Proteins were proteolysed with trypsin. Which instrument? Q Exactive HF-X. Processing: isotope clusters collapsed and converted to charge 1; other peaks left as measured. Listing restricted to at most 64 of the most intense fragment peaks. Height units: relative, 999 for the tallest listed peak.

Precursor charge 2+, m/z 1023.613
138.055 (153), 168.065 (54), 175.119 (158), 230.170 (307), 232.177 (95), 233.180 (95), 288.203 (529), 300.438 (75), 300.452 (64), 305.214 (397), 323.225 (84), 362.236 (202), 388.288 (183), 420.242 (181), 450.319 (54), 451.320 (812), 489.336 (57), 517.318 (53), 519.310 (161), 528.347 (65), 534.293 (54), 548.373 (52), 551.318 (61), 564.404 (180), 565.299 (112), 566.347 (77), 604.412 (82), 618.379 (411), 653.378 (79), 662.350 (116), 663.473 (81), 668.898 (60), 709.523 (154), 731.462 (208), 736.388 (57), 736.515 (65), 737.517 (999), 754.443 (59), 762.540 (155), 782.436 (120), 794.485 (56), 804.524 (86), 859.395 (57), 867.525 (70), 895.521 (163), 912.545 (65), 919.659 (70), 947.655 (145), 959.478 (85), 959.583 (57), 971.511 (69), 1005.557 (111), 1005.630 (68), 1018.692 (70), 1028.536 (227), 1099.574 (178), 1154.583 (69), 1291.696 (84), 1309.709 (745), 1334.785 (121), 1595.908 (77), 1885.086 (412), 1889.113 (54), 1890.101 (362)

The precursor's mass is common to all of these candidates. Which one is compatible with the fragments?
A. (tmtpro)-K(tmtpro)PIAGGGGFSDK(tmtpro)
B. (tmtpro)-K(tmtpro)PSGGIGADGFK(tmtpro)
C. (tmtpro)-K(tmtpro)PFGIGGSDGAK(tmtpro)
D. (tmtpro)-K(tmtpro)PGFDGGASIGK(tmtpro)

(A)

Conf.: 99%
Ion assignments: 737.517 b1; 451.320 y1; 1309.709 y11; 305.214 intact tag; 1028.536 y8; 1099.574 y9; 709.523 a1; 947.655 b3; 782.436 y4-H2O; 1291.696 y11-H2O; 653.378 y3; 1595.908 b11; 566.347 y2; 919.659 a3; 1018.692 b4; 971.511 y7